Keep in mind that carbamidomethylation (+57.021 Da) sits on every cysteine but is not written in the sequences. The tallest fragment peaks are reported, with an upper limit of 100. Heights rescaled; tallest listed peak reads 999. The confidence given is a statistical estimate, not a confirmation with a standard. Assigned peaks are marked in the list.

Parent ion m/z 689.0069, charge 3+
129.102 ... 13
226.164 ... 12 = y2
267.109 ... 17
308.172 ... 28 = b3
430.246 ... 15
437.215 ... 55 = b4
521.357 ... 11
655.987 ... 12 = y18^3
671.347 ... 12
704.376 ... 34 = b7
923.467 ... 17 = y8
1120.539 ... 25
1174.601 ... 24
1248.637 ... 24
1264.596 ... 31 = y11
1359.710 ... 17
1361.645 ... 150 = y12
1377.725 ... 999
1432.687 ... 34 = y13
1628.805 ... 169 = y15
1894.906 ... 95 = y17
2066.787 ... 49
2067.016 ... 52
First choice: VAHEPVAPPEDK(+8)ESESEAK(+8), 0.90
Elemental formula: C75[13C]12H137N19[15N]4O34 | Monoisotopic mass: 2063.9982 Da | Precursor error: +0.3 ppm | Backbone bonds with an ion: 9 of 18 | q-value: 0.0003 | Protein match: Phosphatidate cytidylyltransferase 2 (CDS2, O95674) | Taxon: Homo sapiens | Observed mass: 2063.999 Da | Residues whose order the peaks leave open: P5-V6, P9-D11, K12-E17, A18-K19

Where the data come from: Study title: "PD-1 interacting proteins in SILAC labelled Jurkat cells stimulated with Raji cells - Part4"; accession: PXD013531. The sample comes from Homo sapiens. Experimental condition: strain: Jurkat T cells with heavy-labelled Raji B cells; material: PD-1-OST affinity-purified complexes from cell lysate; extract: Strep-Tactin affinity purification. Enzymatic digestion was performed using trypsin. Data were collected on Orbitrap Fusion Lumos. These are deconvoluted peaks, so an ion of higher charge, the precursor included, can appear at its 1+ m/z.